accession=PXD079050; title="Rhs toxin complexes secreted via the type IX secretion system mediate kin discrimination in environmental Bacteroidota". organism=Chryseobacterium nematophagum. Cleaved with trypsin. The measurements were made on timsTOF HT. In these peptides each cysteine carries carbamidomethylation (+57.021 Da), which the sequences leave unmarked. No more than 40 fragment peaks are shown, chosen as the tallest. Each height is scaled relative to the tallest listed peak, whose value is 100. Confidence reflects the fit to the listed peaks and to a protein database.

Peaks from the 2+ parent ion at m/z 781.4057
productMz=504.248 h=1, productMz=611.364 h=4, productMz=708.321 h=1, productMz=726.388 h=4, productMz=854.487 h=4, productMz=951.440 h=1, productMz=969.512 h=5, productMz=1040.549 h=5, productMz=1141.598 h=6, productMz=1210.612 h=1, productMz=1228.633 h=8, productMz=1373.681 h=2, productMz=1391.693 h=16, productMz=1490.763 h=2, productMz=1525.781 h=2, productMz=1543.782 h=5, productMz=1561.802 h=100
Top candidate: AVYSTADKDSLHVR
Confidence: 0.99
Close rivals: none
Formula: C67H108N20O23
Backbone bonds with an ion: 9 of 13
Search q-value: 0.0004
Protein: Biotin carboxylase (accC, A0A3M7L812)
Position in protein: 30-43
Taxon: Chryseobacterium nematophagum
Measured neutral mass: 1560.797 Da
Peptide ends: one end was not made by the enzyme
Residues the ladder does not order: S10-R14
What each peak is: [(504.248, "b5-H2O"), (611.364, "y5"), (708.321, "b7"), (726.388, "y6"), (854.487, "y7"), (951.440, "b9"), (969.512, "y8"), (1040.549, "y9"), (1141.598, "y10"), (1210.612, "y11-H2O"), (1228.633, "y11"), (1373.681, "y12-H2O"), (1391.693, "y12"), (1490.763, "y13"), (1561.802, "precursor")]